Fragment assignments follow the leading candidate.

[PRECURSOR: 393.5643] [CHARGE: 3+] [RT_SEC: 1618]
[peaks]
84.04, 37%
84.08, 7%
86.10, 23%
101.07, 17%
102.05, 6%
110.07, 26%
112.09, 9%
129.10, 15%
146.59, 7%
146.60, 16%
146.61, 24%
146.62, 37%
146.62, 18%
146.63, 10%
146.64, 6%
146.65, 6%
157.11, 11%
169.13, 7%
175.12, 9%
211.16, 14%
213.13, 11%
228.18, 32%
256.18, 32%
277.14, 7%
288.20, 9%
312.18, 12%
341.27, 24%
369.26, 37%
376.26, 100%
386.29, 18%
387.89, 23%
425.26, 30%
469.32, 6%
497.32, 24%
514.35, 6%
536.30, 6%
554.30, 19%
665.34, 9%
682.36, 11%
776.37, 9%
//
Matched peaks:
m/z 84.04: imm E-18
m/z 86.10: imm L/I
m/z 101.07: imm Q
m/z 102.05: imm E
m/z 110.07: imm H
m/z 112.09: imm R-17
m/z 213.13: y3^2+
m/z 228.18: a2
m/z 256.18: b2
m/z 288.20: y2
m/z 341.27: a3
m/z 369.26: b3
m/z 387.89: precursor-17^3+
m/z 425.26: y3
m/z 469.32: a4
m/z 497.32: b4
m/z 536.30: y4-18
m/z 554.30: y4
m/z 665.34: y5-17
m/z 682.36: y5
Top hit: RVLQQEHRL
Estimated confidence: 0.99
Other contenders: -
Modified residues: none
Elemental formula: C50H87N19O14
Mass error: +2.6 ppm
Bond coverage: 6 of 8
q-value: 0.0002
Source protein: Protein mono-ADP-ribosyltransferase PARP10 (PARP10, Q53GL7)
Species: Homo sapiens
Precursor neutral mass: 1177.671 Da

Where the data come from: Taxonomy: Homo sapiens. The sample: run type: fraction series; strain: SK-N-MC expressing HLA-A*02:01; material: cells; health: Ewing sarcoma; treatment: interferon gamma; dose: 100 IU/mL; time: 24 h; extract: HLA class I peptides (bb7.2 immunoprecipitation); fraction: 2. Note that the peptides were measured with no protease digestion. Spectra were acquired by HCD fragmentation; the instrument was Orbitrap Fusion.